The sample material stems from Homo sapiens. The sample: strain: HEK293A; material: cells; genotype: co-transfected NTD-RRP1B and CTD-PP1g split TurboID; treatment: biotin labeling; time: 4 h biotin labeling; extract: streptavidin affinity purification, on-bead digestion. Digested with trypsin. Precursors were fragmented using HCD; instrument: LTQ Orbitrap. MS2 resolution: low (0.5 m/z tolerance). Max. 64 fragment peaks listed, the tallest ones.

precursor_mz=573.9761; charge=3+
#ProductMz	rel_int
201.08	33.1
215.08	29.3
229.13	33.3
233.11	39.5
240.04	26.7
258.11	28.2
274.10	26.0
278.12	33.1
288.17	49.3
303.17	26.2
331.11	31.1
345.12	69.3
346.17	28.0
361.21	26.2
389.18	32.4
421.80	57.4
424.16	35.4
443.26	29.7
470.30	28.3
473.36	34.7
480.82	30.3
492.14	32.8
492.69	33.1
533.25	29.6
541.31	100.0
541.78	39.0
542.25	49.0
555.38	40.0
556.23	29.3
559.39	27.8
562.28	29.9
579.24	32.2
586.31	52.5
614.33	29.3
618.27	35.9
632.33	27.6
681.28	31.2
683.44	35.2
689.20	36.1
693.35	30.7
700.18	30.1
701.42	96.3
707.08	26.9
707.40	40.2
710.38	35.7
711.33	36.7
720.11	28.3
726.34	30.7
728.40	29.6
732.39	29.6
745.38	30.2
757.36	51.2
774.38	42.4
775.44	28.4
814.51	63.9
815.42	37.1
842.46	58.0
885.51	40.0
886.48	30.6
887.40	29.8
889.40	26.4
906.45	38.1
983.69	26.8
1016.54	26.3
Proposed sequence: RYDGSQQALDLKGLR
Estimated confidence: 0.99
Next best: n/a
PTMs: none | Explained intensity: 28% | Protein match: Nuclear RNA export factor 1 (NXF1, Q9UBU9) | Taxon: Homo sapiens | Measured neutral mass: 1718.906 Da | Order taken from the database: R1-G4, L14-R15
Ions assigned: 701.42 is y6, 345.12 is y3, 814.51 is y7, 586.31 is y5, 288.17 is y2, 707.40 is b6, 885.51 is y8, 906.45 is b8, 815.42 is y7 M+1, 473.36 is y4, 492.14 is b4, 579.24 is b5, 562.28 is b5-NH3 or y10-H2O(2+), 443.26 is y8(2+), 303.17 is b2-NH3